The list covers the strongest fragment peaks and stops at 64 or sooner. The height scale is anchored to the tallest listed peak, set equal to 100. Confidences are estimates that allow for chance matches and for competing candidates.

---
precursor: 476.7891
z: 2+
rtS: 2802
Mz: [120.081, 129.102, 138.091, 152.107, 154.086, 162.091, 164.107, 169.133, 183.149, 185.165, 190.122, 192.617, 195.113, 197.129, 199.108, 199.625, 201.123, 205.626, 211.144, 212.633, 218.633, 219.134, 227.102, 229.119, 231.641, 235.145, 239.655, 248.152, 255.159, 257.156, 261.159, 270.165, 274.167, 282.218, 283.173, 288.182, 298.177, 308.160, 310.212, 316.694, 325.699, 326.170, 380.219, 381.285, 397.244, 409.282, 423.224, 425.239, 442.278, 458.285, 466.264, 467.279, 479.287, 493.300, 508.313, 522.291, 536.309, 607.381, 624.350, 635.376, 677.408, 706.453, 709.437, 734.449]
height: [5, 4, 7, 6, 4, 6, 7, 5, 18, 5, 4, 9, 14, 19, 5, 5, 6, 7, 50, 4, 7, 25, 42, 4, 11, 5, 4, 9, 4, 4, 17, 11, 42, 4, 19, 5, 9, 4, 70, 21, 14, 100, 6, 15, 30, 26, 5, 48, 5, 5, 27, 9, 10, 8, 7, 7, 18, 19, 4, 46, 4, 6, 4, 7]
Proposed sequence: VPDLIPVIS
Confidence in the match: 0.95
Modifications: none
Molecular formula: C45H77N9O13
Mass error: -0.5 ppm
Explained intensity: 23%
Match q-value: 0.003
Measured neutral mass: 951.564 Da
Annotated peaks: 219.134: y2+, 197.129: b2+, 425.239: b4+, 635.376: b6+, 734.449: b7+, 201.123: y2-H2O+, 397.244: y4-H2O+, 169.133: a2+, 607.381: a6+, 706.453: a7+

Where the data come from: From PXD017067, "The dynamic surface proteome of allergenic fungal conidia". The sample: organism: Alternaria alternata; material: resting conidia. The protease used was trypsin. MS/MS acquired on Q Exactive.